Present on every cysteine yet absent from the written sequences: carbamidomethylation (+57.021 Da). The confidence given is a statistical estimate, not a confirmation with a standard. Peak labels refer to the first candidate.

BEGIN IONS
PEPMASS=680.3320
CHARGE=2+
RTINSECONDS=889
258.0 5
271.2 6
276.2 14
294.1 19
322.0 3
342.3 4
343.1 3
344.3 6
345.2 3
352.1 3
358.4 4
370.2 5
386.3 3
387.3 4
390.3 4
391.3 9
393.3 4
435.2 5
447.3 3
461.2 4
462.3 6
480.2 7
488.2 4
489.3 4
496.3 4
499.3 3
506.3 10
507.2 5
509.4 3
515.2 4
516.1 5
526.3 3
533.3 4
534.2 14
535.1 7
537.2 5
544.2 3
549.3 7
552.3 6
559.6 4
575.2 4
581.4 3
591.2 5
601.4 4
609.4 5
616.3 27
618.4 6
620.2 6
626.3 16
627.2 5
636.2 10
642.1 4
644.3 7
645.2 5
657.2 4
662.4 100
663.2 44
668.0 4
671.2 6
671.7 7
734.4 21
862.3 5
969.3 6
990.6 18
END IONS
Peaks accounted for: y3 at 391.3, y4 at 462.3, y5 at 533.3, y6 at 620.2, y8 at 734.4, y11 at 990.6, b4 at 370.2, b7 at 626.3, b6-H2O at 480.2, a4 at 342.3, b7 iso1 at 627.2
Possible identities:
- AAVQGAQGGSAASER, probability 0.99
Mods: none
Monoisotopic mass: 1358.6539 Da
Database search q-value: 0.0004
From protein: C2H2-type domain-containing protein (AB1Y20_015534, A0AB34K0U2)
Residues: 457-471
Species: Prymnesium parvum

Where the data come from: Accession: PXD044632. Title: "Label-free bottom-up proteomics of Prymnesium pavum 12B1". Organism(s): Prymnesium parvum. Recorded for this sample: strain: 12B1; material: lyophilized cell pellet; extract: tryptic peptides (urea/SDS lysate). The proteins underwent trypsin digestion. The measurements used Orbitrap Fusion as the mass spectrometer and CID for fragmentation. Fragment tolerance: 0.5 m/z.